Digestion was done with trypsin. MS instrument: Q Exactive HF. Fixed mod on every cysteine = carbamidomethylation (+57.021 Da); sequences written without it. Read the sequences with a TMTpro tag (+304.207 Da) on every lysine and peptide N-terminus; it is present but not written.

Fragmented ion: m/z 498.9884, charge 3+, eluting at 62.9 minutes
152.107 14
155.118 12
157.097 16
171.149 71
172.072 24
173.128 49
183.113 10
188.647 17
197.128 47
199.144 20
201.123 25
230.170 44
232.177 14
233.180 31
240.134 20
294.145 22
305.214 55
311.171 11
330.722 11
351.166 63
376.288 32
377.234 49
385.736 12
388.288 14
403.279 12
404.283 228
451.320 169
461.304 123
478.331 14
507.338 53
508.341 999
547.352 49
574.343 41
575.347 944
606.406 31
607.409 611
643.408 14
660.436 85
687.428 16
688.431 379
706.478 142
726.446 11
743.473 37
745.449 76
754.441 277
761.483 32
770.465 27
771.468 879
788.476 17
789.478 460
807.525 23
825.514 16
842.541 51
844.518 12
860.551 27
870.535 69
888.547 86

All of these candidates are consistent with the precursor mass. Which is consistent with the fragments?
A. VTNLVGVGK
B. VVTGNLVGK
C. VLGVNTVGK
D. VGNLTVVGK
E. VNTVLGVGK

(D)
Tally of matched b and y ions: 5 for A, 5 for B, 5 for C, 11 for D and 5 for E.

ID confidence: 0.99
What each peak is: 451.320: y1 +K | 508.341: y2 +G | 607.409: y3 +V | 706.478: y4 +V | 807.525: y5 +T | 404.283: b1 +V | 461.304: b2 +G | 575.347: b3 +N | 688.431: b4 +L | 789.478: b5 +T | 888.547: b6 +V | 771.468: b5-18 | 870.535: b6-18 | 376.288: a1 | 547.352: a3 | 660.436: a4 | 761.483: a5 | 860.551: a6 | 157.097: internal-VG | 171.149: internal-VV-28 | 172.072: internal-GN | 173.128: internal-TV-28 | 183.113: internal-TV-18 | 199.144: internal-VV | 201.123: internal-TV | 305.214: cleaved tag